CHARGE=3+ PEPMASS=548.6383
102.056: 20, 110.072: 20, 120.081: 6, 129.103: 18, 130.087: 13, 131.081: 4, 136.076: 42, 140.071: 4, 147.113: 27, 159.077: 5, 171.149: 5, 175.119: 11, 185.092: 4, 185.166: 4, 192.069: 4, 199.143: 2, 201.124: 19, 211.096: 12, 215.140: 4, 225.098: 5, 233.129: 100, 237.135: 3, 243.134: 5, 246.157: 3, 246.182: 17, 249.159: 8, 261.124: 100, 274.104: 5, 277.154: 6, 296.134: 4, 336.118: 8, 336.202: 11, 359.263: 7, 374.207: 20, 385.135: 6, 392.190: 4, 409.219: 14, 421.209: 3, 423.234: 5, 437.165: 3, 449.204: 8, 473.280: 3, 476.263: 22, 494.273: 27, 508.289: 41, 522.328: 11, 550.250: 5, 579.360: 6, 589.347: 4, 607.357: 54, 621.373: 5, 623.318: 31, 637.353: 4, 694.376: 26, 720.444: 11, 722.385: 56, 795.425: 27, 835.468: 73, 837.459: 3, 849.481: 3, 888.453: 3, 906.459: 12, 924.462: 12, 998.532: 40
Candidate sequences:
* VVHSALLETGDYLVK, very strong
Molecular formula: C75H122N18O23; Matched intensity: 43%; Bond coverage: 13 of 14; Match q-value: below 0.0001; From protein: Mannitol-1-phosphate 5-dehydrogenase (mtlD, P42957); Organism: Bacillus subtilis
Peak labels:
102.056 → immonium E
110.072 → immonium H
129.103 → y1-18
130.087 → y1-17
136.076 → immonium Y
147.113 → y1
171.149 → a2
199.143 → b2
246.182 → y2
274.104 → TGD internal
296.134 → HSA internal
336.118 → GDY internal
336.202 → b3
359.263 → y3
409.219 → HSAL internal
423.234 → b4
437.165 → TGDY internal
449.204 → GDYL internal
476.263 → b5-18
494.273 → b5
522.328 → y4
579.360 → a6
589.347 → b6-18
607.357 → b6
637.353 → y5
694.376 → y6
720.444 → b7
795.425 → y7
849.481 → b8
906.459 → y8-18
924.462 → y8

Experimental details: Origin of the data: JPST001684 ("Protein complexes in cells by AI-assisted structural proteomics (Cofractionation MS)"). The sample derives from Bacillus subtilis subsp. subtilis str. 168. Conditions of this sample: strain: 168. Proteolysis: trypsin. Instrument for these spectra: Q Exactive.